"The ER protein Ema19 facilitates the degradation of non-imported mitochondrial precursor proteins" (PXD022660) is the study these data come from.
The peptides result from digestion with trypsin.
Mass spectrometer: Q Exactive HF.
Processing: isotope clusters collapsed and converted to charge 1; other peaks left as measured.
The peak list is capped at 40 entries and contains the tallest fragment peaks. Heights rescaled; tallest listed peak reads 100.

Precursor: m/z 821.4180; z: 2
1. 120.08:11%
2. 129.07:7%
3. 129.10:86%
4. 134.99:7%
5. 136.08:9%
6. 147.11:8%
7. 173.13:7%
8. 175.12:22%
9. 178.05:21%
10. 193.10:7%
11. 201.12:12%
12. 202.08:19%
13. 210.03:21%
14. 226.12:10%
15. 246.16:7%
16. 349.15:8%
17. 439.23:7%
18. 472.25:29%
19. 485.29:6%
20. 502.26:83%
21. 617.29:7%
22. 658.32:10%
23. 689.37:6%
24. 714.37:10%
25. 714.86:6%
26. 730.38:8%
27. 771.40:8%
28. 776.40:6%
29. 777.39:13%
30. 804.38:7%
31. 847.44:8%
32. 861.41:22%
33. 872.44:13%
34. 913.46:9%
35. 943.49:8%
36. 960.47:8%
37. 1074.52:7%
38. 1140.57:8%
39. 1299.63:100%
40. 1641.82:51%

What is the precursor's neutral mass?
With 1.00728 as the proton mass, (m/z − 1.00728) × 2 = 1640.821 Da.

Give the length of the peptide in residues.
14 residues in total.

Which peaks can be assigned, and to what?
175.12 → y1 +R
502.26 → y4 +PTE
617.29 → y5 +D
730.38 → y6 +I
861.41 → y7 +M
960.47 → y8 +V
1074.52 → y9 +N
1299.63 → y11 +PQ
714.37 → y12 2+ +K
1140.57 → b10
1641.82 → prec

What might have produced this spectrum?
DVKPQNVMIDPTER
Confidence: confident, 99%
Other possibilities: nothing close

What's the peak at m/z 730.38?
mz=730.38; ion=y6; description=the last 6 residues (IDPTER), charge 1+

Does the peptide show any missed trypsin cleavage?
None present.